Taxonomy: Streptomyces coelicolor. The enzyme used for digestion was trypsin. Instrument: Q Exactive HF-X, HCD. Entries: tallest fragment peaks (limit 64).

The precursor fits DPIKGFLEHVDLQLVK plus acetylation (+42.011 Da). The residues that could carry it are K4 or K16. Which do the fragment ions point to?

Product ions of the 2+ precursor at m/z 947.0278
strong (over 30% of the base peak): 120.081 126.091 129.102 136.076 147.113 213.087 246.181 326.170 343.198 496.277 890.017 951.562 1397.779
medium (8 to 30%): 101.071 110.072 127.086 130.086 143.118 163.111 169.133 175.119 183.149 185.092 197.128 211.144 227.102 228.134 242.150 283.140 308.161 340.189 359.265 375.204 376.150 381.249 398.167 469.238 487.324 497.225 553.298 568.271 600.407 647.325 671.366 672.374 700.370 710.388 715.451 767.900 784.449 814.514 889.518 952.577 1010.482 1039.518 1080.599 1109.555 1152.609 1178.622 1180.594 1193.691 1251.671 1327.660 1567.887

There is a fit between y1 at 147.113, b4 at 496.277 and y12 at 1397.779 and K4, and none between y1 at 147.113, b4 at 496.277 and y12 at 1397.779 and K16. The modification is placed on K4, which gives DPIK[Acetyl]GFLEHVDLQLVK.

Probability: 99%
Interpreted peaks: 101.071 immonium Q; 110.072 immonium H; 120.081 immonium F; 126.091 immonium K(ac)-NH3; 129.102 y1-H2O; 130.086 y1-NH3; 143.118 immonium K(ac); 147.113 y1; 183.149 int PI-CO; 185.092 a2; 211.144 int PI; 213.087 b2; 228.134 int K[Acetyl]G; 242.150 int LQ; 246.181 y2; 308.161 b3-H2O; 326.170 b3; 359.265 y3; 375.204 int K[Acetyl]GF; 381.249 int PIK[Acetyl]; 487.324 y4; 496.277 b4; 553.298 b5; 600.407 y5; 647.325 b11^2; 672.374 a6; 700.370 b6; 767.900 b13^2; 784.449 y13^2; 889.518 y15^2; 890.017 y15^2+i; 951.562 y8; 1080.599 y9; 1178.622 b10; 1193.691 y10; 1397.779 y12; 1567.887 y13